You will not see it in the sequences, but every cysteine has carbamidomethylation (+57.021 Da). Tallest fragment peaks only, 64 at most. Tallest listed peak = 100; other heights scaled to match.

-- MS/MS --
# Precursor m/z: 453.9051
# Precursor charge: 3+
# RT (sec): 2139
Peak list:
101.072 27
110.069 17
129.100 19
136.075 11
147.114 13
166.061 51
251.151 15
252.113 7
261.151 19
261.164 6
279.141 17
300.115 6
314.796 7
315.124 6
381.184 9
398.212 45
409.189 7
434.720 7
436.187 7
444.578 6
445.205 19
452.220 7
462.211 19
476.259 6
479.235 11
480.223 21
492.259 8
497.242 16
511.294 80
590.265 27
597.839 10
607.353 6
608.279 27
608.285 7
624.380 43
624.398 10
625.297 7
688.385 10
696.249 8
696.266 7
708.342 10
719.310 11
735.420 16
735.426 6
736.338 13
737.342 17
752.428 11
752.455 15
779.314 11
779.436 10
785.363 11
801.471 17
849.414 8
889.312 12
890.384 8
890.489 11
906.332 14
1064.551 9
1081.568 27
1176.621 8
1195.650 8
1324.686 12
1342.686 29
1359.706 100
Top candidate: (fo)-HLGGSQQLLHNK
Confidence in the match: likely, 80%
Also possible: anything else, long shot, 20%
Peaks accounted for:
* 101.072 = Imm-Q
* 110.069 = Imm-H
* 147.114 = y1
* 166.061 = b1
* 251.151 = a2
* 261.151 = y2
* 279.141 = b2
* 381.184 = y3-17
* 398.212 = y3
* 462.211 = b5-18
* 480.223 = b5
* 511.294 = y4
* 590.265 = b6-18
* 597.839 = y11^2
* 607.353 = y5-17
* 608.279 = b6
* 624.380 = y5
* 708.342 = a7
* 719.310 = b7-17
* 735.420 = y6-17
* 736.338 = b7
* 752.455 = y6
* 849.414 = b8
* 1064.551 = y10-17
* 1081.568 = y10
* 1359.706 = prec

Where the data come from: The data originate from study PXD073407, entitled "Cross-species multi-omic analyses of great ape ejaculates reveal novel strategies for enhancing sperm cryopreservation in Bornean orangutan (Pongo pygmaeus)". Species listed for the study: Pan troglodytes and Pongo pygmaeus. The sample: material: sperm cells. Cleaved with trypsin. Mass spectrometer: Orbitrap Fusion.